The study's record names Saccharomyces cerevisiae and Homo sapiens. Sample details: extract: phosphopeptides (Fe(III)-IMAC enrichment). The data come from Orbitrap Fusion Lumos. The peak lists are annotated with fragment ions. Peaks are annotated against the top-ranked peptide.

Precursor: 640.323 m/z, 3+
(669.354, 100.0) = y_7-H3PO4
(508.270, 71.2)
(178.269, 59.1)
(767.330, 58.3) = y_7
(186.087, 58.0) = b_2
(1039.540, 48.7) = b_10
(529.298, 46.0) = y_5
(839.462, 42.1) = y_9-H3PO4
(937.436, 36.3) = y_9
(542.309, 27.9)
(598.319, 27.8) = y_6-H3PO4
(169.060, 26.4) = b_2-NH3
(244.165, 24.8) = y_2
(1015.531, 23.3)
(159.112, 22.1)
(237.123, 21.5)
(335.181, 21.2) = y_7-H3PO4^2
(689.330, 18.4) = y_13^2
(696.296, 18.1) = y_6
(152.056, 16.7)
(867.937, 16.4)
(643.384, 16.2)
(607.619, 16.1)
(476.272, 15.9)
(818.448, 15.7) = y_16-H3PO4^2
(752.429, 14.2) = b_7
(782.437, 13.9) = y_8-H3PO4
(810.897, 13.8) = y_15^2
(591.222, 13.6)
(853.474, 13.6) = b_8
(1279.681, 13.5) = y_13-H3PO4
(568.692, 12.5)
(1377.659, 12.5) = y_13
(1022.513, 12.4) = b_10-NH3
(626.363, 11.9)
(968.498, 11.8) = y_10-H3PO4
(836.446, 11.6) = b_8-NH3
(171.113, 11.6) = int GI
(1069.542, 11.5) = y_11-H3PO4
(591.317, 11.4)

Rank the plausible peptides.
- ANLDKPITEGIAS(ph)PTSPK	0.95

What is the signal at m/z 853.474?
For m/z 853.474, the assignment is b_8: the first 8 residues (ANLDKPIT), charge 1+.

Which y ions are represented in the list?
y2, y5, y6, y7, y9, y13 and y15.

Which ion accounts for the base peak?
m/z 669.354 is assigned as y_7-H3PO4, that is, the last 7 residues (ASPTSPK), charge 1+ after loss of phosphoric acid.

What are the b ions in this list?
b2, b7, b8 and b10.